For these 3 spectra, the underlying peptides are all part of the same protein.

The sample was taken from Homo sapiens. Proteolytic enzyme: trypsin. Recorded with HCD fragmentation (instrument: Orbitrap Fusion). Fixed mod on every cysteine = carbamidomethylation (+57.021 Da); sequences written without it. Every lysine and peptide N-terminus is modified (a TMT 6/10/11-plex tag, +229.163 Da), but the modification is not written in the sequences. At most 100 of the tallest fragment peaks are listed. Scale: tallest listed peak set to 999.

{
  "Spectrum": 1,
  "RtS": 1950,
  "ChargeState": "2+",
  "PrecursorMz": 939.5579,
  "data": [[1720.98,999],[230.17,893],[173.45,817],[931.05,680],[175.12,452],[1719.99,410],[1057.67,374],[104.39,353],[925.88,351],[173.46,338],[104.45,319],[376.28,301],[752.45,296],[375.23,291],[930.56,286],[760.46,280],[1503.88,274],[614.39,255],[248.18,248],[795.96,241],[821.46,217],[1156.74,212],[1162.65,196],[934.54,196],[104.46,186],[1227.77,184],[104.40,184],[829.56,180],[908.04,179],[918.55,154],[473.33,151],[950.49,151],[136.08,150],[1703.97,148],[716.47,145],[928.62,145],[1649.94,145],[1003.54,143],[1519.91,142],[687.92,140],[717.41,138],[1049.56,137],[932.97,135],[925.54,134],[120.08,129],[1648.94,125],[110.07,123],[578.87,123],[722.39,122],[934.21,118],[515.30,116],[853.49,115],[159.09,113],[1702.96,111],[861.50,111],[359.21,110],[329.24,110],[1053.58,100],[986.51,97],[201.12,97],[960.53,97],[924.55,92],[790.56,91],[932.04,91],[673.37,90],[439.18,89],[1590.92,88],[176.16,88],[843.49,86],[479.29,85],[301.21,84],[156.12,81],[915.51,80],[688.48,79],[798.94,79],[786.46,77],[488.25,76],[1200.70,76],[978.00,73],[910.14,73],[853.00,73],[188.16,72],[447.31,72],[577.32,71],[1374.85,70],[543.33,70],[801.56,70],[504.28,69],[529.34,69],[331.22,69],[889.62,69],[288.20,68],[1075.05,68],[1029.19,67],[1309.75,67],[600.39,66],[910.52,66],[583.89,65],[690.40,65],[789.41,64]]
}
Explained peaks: y1 = 175.12; y2 = 288.20; y3 = 375.23; y4 = 504.28; y6 = 722.39; y7 = 821.46; y8 = 950.49; y9 = 1049.56; y10 = 1162.65; y11 = 1519.91; y11++ = 760.46; b1 = 359.21; b2 = 716.47; b3 = 829.56; b4 = 928.62; b5 = 1057.67; b6 = 1156.74; b6++ = 578.87; b7 = 1227.77; b7++ = 614.39; b8 = 1374.85; b8++ = 687.92; b9 = 1503.88; b9++ = 752.45; b10 = 1590.92; b10++ = 795.96; b11-H2O++ = 843.49; a1 = 331.22; a2 = 688.48; a3 = 801.56; precursor-H2O++ = 930.56; precursor-NH3++ = 931.05; Imm-F = 120.08; tag ion = 230.17
Proposed peptides:
1. EKLVEVAFESLR (very high)

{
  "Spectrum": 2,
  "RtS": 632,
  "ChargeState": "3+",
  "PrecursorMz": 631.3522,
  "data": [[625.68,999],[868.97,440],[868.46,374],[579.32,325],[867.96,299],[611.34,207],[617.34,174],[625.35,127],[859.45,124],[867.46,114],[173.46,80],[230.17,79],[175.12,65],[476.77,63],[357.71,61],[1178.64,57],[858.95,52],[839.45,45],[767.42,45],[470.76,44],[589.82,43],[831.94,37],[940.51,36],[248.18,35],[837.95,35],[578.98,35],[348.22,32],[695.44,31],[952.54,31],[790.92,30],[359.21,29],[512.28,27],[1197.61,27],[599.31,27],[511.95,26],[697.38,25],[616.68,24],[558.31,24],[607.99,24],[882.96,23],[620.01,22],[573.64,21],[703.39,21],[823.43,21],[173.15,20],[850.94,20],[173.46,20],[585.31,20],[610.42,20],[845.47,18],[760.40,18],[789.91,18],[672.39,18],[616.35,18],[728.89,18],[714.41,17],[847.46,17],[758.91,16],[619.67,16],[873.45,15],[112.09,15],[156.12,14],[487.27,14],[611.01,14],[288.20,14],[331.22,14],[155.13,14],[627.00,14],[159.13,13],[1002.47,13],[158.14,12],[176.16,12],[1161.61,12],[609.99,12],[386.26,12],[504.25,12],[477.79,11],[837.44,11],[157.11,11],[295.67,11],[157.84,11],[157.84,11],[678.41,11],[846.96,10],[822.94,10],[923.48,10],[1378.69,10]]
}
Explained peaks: y1 = 175.12; y3 = 695.44; y3++ = 348.22; y5 = 952.54; y5++ = 476.77; y7 = 1178.64; y7++ = 589.82; y9++ = 703.39; y10++ = 767.42; y10+++ = 511.95; b1 = 359.21; b2 = 487.27; b3 = 558.31; b4 = 714.41; b4++ = 357.71; b6 = 940.51; b6++ = 470.76; b8 = 1197.61; b8++ = 599.31; y1-H2O = 157.11; y3-NH3 = 678.41; y7-NH3 = 1161.61; y10-NH3++ = 758.91; b4-NH3 = 697.38; b6-NH3 = 923.48; a1 = 331.22; precursor-H2O+++ = 625.35; precursor-NH3+++ = 625.68; Imm-R-NH3 = 112.09; tag ion = 230.17; y10+++ 13C = 512.28
Proposed peptides:
1. EQARPEQEYKR (very high)

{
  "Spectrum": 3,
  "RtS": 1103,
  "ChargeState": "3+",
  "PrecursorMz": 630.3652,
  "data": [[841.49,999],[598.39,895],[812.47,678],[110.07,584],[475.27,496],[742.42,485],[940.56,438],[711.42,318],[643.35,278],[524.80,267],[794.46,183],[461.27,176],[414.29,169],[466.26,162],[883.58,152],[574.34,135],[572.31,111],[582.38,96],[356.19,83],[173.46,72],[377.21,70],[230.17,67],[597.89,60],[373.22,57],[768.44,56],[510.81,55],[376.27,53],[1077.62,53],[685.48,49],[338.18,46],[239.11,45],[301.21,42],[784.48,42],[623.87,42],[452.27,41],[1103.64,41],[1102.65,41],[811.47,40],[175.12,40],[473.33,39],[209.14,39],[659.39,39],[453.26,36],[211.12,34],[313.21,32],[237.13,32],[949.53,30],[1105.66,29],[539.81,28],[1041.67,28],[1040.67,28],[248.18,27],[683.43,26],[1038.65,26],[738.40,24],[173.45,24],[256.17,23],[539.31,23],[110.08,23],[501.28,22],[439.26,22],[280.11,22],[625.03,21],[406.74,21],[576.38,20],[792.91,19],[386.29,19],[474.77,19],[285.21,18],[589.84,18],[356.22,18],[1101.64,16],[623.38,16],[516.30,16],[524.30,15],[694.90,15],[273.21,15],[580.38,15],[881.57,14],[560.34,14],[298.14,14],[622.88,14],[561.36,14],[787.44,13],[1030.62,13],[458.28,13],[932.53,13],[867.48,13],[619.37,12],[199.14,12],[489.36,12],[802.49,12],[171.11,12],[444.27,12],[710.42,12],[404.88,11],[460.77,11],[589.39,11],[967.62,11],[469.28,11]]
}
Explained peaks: y1 = 175.12; y3 = 373.22; y4 = 501.28; y5 = 572.31; y6 = 643.35; y7 = 742.42; y8 = 841.49; y9 = 940.56; y10 = 1077.62; y10++ = 539.31; y11++ = 589.84; y14++ = 738.40; b1 = 301.21; b2 = 414.29; b4 = 582.38; b5 = 711.42; b6 = 812.47; b7 = 949.53; b7++ = 475.27; b8++ = 524.80; b9++ = 574.34; b10++ = 623.87; b11++ = 659.39; b12++ = 694.90; y3-NH3 = 356.19; b6-H2O = 794.46; b7-H2O++ = 466.26; a1 = 273.21; a2 = 386.29; a5 = 683.43; a6 = 784.48; internal VA = 171.11; internal VV = 199.14; internal HV-CO = 209.14; internal TH-CO = 211.12; internal HV = 237.13; internal TH = 239.11; internal PAE = 298.14; internal THV = 338.18; Imm-H = 110.07; tag ion = 230.17; y10++ 13C = 539.81
Proposed peptides:
1. ALPAETHVVVAAQPTR (very high)

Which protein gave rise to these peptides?
Actin-like protein 9 (ACTL9, Q8TC94).

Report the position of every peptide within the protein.
EKLVEVAFESLR (160-171), EQARPEQEYKR (268-278), ALPAETHVVVAAQPTR (361-376).

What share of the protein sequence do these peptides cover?
Out of 416 residues, 39; that is 9%.